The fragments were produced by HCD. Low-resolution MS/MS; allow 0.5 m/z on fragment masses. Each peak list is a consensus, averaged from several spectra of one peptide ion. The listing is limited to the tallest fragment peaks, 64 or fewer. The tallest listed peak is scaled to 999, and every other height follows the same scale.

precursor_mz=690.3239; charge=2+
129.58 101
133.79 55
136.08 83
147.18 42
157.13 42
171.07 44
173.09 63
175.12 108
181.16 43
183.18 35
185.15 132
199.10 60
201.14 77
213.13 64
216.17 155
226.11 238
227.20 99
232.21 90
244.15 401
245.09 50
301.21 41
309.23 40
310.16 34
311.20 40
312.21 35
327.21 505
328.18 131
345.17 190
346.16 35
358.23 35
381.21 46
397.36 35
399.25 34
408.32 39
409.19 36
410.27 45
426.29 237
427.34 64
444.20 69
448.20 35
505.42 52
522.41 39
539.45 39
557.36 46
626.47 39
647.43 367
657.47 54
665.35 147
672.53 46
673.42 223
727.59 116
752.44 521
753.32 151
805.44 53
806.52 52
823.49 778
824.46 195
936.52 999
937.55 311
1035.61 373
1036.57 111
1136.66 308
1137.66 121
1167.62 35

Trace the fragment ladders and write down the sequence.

The precursor ion (m/z 690.3239, charge 2+) has a neutral mass of 1378.633 Da.

The y series is read from the C-terminus and starts from water plus a proton (19.018):
y1 175.12: +156.10 = R
y2 232.21: +57.09 = G
y4 505.42: +273.21 = maybe S + W; order not shown
y(n) 665.35: +159.93 = maybe C + G; order not shown
y(n) 752.44: +87.09 = S
y(n) 823.49: +71.05 = A
y(n) 936.52: +113.03 = L/I
y(n) 1035.61: +99.09 = V
y(n) 1136.66: +101.05 = T
Delta (MH+ - last y): 242.98 = maybe D + K/Q, or E + N, or G + W, or R + S; order not shown

b series | from N-terminus | start H+ (1.007):
b2 244.15: +243.14 = maybe D + K/Q, or E + N, or G + W, or R + S; order not shown
b3 345.17: +101.02 = T
b4 444.20: +99.03 = V
b5 557.36: +113.16 = L/I

Sequence with mass gaps: <gap 243.14>TVLAS<gap 159.93><gap 273.21>GR. Any L could be I.

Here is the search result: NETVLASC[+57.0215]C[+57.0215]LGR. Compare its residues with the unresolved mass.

Gap 243.14 -> NE (243.086)
Gap 159.93 -> C[+57.0215] (160.031)
Gap 273.21 -> C[+57.0215]L (273.115)
Total: 1378.633 Da calculated, 1378.633 Da from the precursor.

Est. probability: 99%
Annotated peaks:
y1-H2O 157.13
y1 175.12
a2 216.17
b2-H2O 226.11
y2 232.21
b2 244.15
b3-H2O or y3-H2O 327.21
b3 345.17
b4-H2O 426.29
b4 444.20
y4 505.42
b5-H2O 539.45
b5 557.36
y5-H2O 647.43
y5 665.35
y6 752.44
y6 13C 753.32
y7-H2O 805.44
y7 823.49
y7 13C 824.46
y8 936.52
y8 13C 937.55
y9 1035.61
y9 13C 1036.57
y10 1136.66
y10 13C 1137.66